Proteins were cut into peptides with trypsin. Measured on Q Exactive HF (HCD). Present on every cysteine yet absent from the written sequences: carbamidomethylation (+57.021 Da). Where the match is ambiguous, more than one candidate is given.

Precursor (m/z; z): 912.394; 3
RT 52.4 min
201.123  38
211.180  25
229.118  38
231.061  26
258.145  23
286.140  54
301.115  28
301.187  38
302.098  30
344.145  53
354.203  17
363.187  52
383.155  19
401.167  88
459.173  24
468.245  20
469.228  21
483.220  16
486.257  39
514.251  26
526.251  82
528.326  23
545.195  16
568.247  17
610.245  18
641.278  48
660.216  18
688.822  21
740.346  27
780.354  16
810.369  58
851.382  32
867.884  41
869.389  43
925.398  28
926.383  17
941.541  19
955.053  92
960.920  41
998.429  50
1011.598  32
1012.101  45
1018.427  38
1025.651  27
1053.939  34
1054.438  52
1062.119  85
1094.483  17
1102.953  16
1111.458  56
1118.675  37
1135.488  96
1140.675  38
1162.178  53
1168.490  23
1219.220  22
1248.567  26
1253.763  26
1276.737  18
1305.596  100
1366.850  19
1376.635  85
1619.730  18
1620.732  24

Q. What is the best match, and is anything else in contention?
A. GLDDLDADADDGWAGLHEEVDYSEK (confident, 99%)

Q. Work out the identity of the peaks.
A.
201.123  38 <int. LD-CO>
211.180  25 <?>
229.118  38 <int. LD>
231.061  26 <int. DD>
258.145  23 <a3>
286.140  54 <b3>
301.115  28 <?>
301.187  38 <?>
302.098  30 <int. DAD>
344.145  53 <int. LDD>
354.203  17 <?>
363.187  52 <y3>
383.155  19 <b4-H2O>
401.167  88 <b4>
459.173  24 <int. DDLD>
468.245  20 <?>
469.228  21 <?>
483.220  16 <?>
486.257  39 <a5>
514.251  26 <b5>
526.251  82 <y4>
528.326  23 <?>
545.195  16 <?>
568.247  17 <y9^2+>
610.245  18 <?>
641.278  48 <y5>
660.216  18 <?>
688.822  21 <y12^2+>
740.346  27 <y6>
780.354  16 <?>
810.369  58 <y14^2+>
851.382  32 <y7-H2O>
867.884  41 <y15^2+>
869.389  43 <y7>
925.398  28 <y16^2+>
926.383  17 <?>
941.541  19 <?>
955.053  92 <?>
960.920  41 <y17^2+>
998.429  50 <y8>
1011.598  32 <?>
1012.101  45 <?>
1018.427  38 <y18^2+>
1025.651  27 <?>
1053.939  34 <y19^2+>
1054.438  52 <y19^2+ M+1>
1062.119  85 <?>
1094.483  17 <?>
1102.953  16 <y20-NH3^2+>
1111.458  56 <y20^2+>
1118.675  37 <?>
1135.488  96 <y9>
1140.675  38 <?>
1162.178  53 <?>
1168.490  23 <?>
1219.220  22 <?>
1248.567  26 <y10>
1253.763  26 <?>
1276.737  18 <?>
1305.596  100 <y11>
1366.850  19 <?>
1376.635  85 <y12>
1619.730  18 <y14>
1620.732  24 <y14 M+1>